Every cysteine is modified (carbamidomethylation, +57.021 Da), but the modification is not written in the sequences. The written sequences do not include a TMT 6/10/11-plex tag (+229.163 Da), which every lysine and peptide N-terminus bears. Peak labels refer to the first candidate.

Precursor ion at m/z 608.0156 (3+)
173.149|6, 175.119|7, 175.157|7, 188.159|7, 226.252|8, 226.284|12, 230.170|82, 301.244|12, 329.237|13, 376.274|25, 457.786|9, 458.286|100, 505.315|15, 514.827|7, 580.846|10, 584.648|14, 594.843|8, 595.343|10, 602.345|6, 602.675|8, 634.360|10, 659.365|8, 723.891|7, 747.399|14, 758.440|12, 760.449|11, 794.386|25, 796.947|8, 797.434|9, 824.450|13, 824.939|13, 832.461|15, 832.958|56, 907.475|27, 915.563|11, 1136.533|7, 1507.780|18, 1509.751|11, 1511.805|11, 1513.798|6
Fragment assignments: 376.27 is y1 +K; 505.32 is y2 +E; 634.36 is y3 +E; 794.39 is y4 +C; 907.48 is y5 +I; 1136.53 is y7 +ND; 747.40 is y8++ +K; 329.24 is b1 +V; 915.56 is b4 +KND; 458.29 is b4++; 514.83 is b5++ +I; 594.84 is b6++ +C; 659.37 is b7++ +E; 723.89 is b8++ +E; 301.24 is a1; 602.35 is precursor-NH3+++; 230.17 is intact tag; 595.34 is b6++ 13C; 602.68 is precursor-NH3+++ 13C
ID: VKNDICEEK
P(correct): 99%
Close rivals: none found
PTMs: only the fixed ones | Theoretical neutral mass: 1821.0275 Da | Error: -1.4 ppm | Intensity explained: 60% | Cleavages seen: 7 of 8 | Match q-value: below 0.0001 | Source protein: Zinc finger protein 609 (ZNF609, O15014) | Location: 939-947 | Order taken from the database: N3-D4

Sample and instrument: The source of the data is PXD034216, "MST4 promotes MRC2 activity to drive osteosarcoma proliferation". Species of origin: Homo sapiens. Conditions of this sample: strain: SaOS-2; material: osteosarcoma cells; tmt mix: MST4 overexpression and empty vector control, three replicates each. Digested with trypsin. Measured on Orbitrap Fusion (HCD).